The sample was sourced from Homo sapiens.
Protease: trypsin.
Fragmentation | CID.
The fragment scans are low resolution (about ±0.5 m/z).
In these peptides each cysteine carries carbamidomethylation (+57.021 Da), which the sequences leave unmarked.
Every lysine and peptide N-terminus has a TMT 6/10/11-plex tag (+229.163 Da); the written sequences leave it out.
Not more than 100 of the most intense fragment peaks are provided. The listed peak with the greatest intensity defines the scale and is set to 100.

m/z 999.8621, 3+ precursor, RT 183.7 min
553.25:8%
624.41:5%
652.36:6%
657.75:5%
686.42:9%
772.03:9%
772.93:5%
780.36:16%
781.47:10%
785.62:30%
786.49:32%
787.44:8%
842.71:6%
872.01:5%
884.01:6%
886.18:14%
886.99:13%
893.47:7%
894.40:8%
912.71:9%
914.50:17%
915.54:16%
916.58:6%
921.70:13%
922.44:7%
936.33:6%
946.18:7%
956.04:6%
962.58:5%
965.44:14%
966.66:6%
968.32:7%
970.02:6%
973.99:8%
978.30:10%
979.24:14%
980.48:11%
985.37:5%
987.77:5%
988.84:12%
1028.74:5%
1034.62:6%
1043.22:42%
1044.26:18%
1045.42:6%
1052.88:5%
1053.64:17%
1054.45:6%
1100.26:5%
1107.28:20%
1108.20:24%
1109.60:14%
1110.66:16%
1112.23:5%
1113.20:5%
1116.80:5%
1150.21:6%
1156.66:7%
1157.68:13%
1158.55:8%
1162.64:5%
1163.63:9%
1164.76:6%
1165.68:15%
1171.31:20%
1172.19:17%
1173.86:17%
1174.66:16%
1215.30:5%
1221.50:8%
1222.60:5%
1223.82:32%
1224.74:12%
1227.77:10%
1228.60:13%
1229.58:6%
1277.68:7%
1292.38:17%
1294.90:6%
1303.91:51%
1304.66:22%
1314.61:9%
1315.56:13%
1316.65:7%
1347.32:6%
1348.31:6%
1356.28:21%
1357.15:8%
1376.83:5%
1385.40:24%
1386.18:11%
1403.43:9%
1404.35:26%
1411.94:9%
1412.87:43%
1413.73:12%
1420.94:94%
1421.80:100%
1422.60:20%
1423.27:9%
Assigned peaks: no assignments
Likeliest peptide: unassigned
Measured neutral mass: 2996.564 Da